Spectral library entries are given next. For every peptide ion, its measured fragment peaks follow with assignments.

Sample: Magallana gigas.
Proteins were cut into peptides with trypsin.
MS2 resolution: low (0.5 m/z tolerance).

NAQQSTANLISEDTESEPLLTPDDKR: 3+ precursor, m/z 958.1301
-----
x = 442.2; i = 7; id = b4
x = 527.9; i = 7; id = y9^2
x = 630.4; i = 8
x = 683.4; i = 11; id = b7-18
x = 731.4; i = 9; id = y6
x = 808.4; i = 8; id = y14^2
x = 850.7; i = 31
x = 851.3; i = 11
x = 873.2; i = 11; id = y15^2
x = 885.0; i = 19
x = 890.6; i = 23; id = y24-18^3
x = 891.2; i = 10
x = 896.5; i = 28; id = y24^3
x = 914.9; i = 8
x = 916.6; i = 48; id = y16^2
x = 917.5; i = 18
x = 923.5; i = 18
x = 928.3; i = 7; id = b9
x = 929.4; i = 8
x = 940.4; i = 19; id = y8-17
x = 941.1; i = 16
x = 946.1; i = 12
x = 946.9; i = 16
x = 949.1; i = 7
x = 973.2; i = 19; id = y17^2
x = 1029.6; i = 12; id = y18^2
x = 1086.8; i = 37; id = y19^2
x = 1087.5; i = 7
x = 1122.2; i = 45; id = y20^2 or b21^2
x = 1172.8; i = 45; id = y21^2
x = 1173.5; i = 11
x = 1174.3; i = 8
x = 1198.4; i = 9
x = 1216.3; i = 100; id = y22^2
x = 1217.1; i = 24
x = 1271.8; i = 31
x = 1280.4; i = 49; id = y23^2
x = 1281.0; i = 16
x = 1344.4; i = 13; id = y24^2
x = 1989.6; i = 15
-----
Conf.: almost certain, 99%

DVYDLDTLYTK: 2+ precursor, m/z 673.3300
-----
x = 215.1; i = 11; id = b2
x = 248.2; i = 8; id = y2
x = 411.2; i = 25; id = y3
x = 469.4; i = 8
x = 493.1; i = 11; id = b4
x = 524.3; i = 8; id = y4
x = 557.5; i = 8; id = y9-18^2
x = 566.3; i = 68; id = y9^2
x = 606.3; i = 28; id = b5
x = 618.4; i = 9
x = 625.4; i = 15; id = y5
x = 642.8; i = 7
x = 646.9; i = 30
x = 655.3; i = 8
x = 656.1; i = 8
x = 661.0; i = 22
x = 663.5; i = 19
x = 664.5; i = 61; id = p-18^2
x = 721.3; i = 8; id = b6
x = 722.3; i = 9; id = y6-18
x = 727.4; i = 17
x = 740.4; i = 48; id = y6
x = 741.4; i = 14; id = y6+i
x = 759.1; i = 9
x = 822.4; i = 8; id = b7
x = 840.6; i = 9
x = 851.6; i = 10
x = 853.4; i = 25; id = y7
x = 854.5; i = 8; id = y7+i
x = 895.1; i = 100
x = 896.0; i = 30
x = 917.5; i = 9; id = b8-18
x = 935.4; i = 25; id = b8
x = 936.4; i = 8; id = b8+i
x = 959.6; i = 14
x = 968.4; i = 41; id = y8
x = 969.4; i = 10; id = y8+i
x = 1098.3; i = 12; id = b9
x = 1131.5; i = 88; id = y9
x = 1132.5; i = 31; id = y9+i
-----
Conf.: almost certain, 99%

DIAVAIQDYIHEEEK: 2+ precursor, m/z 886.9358
-----
x = 300.3; i = 11; id = b3
x = 470.3; i = 15; id = b5
x = 583.1; i = 9
x = 671.4; i = 26; id = y5
x = 688.0; i = 18; id = y11^2
x = 709.5; i = 84
x = 710.4; i = 10
x = 737.6; i = 25; id = y12^2
x = 747.4; i = 12
x = 766.1; i = 100
x = 767.0; i = 10
x = 772.7; i = 20
x = 773.5; i = 26
x = 784.3; i = 11; id = y6
x = 791.8; i = 11
x = 829.6; i = 16; id = y14^2
x = 869.4; i = 27
x = 870.5; i = 12
x = 871.7; i = 11
x = 872.7; i = 14
x = 875.4; i = 10
x = 878.1; i = 34; id = p-18^2
x = 947.5; i = 16; id = y7
x = 957.7; i = 18
x = 958.4; i = 10
x = 1014.2; i = 17
x = 1062.4; i = 28; id = y8
x = 1063.5; i = 20; id = y8+i
x = 1104.5; i = 11
x = 1172.5; i = 9; id = y9-18
x = 1173.5; i = 15; id = y9-17
x = 1174.5; i = 10; id = y9-17+i
x = 1190.5; i = 34; id = y9
x = 1191.5; i = 18; id = y9+i
x = 1303.6; i = 26; id = y10
x = 1304.6; i = 15; id = y10+i
x = 1374.6; i = 32; id = y11
x = 1375.6; i = 20; id = y11+i
x = 1417.6; i = 46
x = 1418.6; i = 37
-----
Conf.: almost certain, 99%